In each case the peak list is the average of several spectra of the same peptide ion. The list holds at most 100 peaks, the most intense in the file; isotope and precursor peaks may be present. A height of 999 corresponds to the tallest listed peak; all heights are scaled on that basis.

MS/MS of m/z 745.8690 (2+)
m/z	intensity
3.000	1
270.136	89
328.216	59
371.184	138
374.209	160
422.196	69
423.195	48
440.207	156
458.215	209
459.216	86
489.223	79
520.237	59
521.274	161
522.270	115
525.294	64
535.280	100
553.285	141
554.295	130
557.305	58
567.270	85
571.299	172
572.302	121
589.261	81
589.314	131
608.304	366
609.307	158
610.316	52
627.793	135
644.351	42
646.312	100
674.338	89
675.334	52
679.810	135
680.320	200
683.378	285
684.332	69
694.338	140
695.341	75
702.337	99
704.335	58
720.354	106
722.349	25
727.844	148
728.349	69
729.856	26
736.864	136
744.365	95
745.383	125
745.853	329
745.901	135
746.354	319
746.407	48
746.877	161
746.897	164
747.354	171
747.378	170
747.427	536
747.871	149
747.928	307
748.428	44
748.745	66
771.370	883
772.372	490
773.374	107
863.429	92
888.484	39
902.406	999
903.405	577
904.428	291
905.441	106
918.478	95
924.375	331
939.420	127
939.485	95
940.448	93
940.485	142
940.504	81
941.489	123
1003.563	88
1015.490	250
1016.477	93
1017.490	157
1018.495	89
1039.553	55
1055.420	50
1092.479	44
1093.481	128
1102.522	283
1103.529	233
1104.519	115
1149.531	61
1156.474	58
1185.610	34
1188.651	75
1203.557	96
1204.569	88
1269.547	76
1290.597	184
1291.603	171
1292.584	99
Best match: SLSTSLMYSFAQR
Assignment confidence: 99%
Modified residues: none
Explained intensity: 50%
Bonds covered: 10 of 12
Annotated peaks:
m/z 374.209: y3
m/z 521.274: y4
m/z 608.304: y5
m/z 771.370: y6
m/z 902.406: y7
m/z 1015.490: y8
m/z 1102.522: y9
m/z 1203.557: y10
m/z 1290.597: y11
m/z 702.337: y12++
m/z 589.314: b6
m/z 720.354: b7
m/z 270.136: b3-H2O
m/z 371.184: b4-H2O
m/z 458.215: b5-H2O
m/z 571.299: b6-H2O
m/z 736.864: prec-H2O++
m/z 745.853: prec++
m/z 459.216: b5-H2O iso1
m/z 522.270: y4 iso1
m/z 572.302: b6-H2O iso1
m/z 609.307: y5 iso1
m/z 610.316: y5 iso2
m/z 746.354: prec++ iso1
m/z 772.372: y6 iso1
m/z 773.374: y6 iso2
m/z 903.405: y7 iso1
m/z 1016.477: y8 iso1
m/z 1103.529: y9 iso1
m/z 1104.519: y9 iso2
m/z 1204.569: y10 iso1
m/z 1291.603: y11 iso1

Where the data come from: The sample material stems from Zea mays. Fragmentation used: CID.